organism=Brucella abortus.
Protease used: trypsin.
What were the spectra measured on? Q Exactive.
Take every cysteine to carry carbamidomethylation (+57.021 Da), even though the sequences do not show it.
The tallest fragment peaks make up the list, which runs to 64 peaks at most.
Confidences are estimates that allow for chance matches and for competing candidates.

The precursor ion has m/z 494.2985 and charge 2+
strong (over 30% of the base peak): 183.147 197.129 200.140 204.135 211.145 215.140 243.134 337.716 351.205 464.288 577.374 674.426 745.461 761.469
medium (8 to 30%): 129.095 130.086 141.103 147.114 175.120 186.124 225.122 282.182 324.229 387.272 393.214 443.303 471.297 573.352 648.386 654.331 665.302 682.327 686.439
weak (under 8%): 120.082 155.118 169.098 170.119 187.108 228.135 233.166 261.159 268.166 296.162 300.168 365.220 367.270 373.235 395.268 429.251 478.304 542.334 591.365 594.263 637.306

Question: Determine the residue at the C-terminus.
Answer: K, that is, lysine.

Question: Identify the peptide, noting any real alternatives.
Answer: {"ELAPLLFGK": 0.99}

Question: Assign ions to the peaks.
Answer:
immonium F: 120.082
y1-NH3: 130.086
int(AP-CO): 141.103
y1: 147.114
int(AP): 169.098
y2-H2O: 186.124
y2-NH3: 187.108
y2: 204.135
int(PL): 211.145
a2: 215.140
b2-H2O: 225.122
int(LF-CO): 233.166
b2: 243.134
int(LF): 261.159
int(LAP): 282.182
b3-H2O: 296.162
int(PLL): 324.229
y6^2: 337.716
y3: 351.205
y7^2: 373.235
b4-H2O: 393.214
int(LAPL): 395.268
y4: 464.288
int(PLLF): 471.297
y5: 577.374
y6: 674.426
y7: 745.461
Likely interfering peptide: QDRPNAILWLVR, charge 3, m/z 494.29; its peaks: y1 175.120, y3 387.272, y4 573.352, b6 682.327, y5 686.439